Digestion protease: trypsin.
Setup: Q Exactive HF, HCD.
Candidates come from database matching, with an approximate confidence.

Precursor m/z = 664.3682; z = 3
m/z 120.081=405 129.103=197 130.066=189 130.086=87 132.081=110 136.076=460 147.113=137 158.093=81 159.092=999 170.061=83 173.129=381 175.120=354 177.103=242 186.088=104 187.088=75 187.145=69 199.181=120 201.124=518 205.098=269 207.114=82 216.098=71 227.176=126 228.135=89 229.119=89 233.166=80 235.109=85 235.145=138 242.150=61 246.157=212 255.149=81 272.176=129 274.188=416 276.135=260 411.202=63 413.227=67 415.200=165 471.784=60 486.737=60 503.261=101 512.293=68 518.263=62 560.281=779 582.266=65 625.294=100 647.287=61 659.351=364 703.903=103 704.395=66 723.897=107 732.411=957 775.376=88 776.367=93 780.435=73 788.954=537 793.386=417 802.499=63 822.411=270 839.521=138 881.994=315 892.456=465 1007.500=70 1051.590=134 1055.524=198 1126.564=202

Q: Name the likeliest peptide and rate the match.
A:
1. DIWLGAQRPDTLLTHVR (confident)

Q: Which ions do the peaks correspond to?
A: 158.093 y1-17; 159.092 immonium W; 175.120 y1; 201.124 a2; 229.119 b2; 242.150 internal-LGA; 274.188 y2; 413.227 internal-GAQR; 415.200 b3; 512.293 y4; 703.903 y12(2+); 723.897 y13-17(2+); 732.411 y13(2+); 780.435 y14-17(2+); 788.954 y14(2+); 839.521 y7; 881.994 y15(2+); 1051.590 y9